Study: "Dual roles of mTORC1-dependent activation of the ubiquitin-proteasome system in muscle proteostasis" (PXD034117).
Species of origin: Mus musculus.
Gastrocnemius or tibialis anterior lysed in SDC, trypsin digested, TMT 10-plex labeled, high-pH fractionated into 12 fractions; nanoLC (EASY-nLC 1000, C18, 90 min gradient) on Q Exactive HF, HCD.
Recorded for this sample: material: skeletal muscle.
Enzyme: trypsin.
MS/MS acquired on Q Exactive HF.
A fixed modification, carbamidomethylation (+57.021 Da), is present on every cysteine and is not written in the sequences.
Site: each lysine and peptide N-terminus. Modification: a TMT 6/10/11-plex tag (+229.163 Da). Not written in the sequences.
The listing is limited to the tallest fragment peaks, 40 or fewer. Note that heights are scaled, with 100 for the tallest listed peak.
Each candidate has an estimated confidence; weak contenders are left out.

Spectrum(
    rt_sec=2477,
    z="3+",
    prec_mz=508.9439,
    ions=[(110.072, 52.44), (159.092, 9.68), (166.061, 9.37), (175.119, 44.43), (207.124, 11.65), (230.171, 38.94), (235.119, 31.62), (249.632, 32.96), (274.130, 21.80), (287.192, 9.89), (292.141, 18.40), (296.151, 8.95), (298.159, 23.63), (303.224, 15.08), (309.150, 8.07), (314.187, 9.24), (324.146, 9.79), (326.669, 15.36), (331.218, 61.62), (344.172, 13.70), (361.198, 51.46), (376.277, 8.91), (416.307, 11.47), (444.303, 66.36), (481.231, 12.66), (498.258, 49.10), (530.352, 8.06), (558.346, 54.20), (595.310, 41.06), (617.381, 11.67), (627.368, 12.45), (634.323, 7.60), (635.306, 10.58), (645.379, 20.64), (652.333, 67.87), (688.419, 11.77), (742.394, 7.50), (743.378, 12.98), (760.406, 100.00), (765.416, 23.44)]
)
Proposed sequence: TLNSDLGPHWR
How sure: 0.99
Modified residues: only the fixed ones
Chemical formula: C65[13C]4H106N19[15N]O19
Matched intensity: 92%
Cleavages seen: 10 of 10
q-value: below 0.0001
Measured neutral mass: 1523.810 Da
Order not shown by the fragments: none
What each peak is: imm. H = 110.07 | imm. W = 159.09 | y1 = 175.12 | internal-PH-CO = 207.12 | intact tag = 230.17 | internal-PH = 235.12 | y3++ = 249.63 | internal-GPH = 292.14 | internal-HW-CO = 296.15 | y4++ = 298.16 | a1 = 303.22 | internal-HW = 324.15 | y5++ = 326.67 | b1 = 331.22 | y2-NH3 = 344.17 | y2 = 361.20 | a2 = 416.31 | b2 = 444.30 | y3-NH3 = 481.23 | y3 = 498.26 | a3 = 530.35 | b3 = 558.35 | y4 = 595.31 | a4 = 617.38 | b4-H2O = 627.37 | y5-NH3 = 635.31 | b4 = 645.38 | y5 = 652.33 | b5-H2O = 742.39 | b5-NH3 = 743.38 | b5 = 760.41 | y6 = 765.42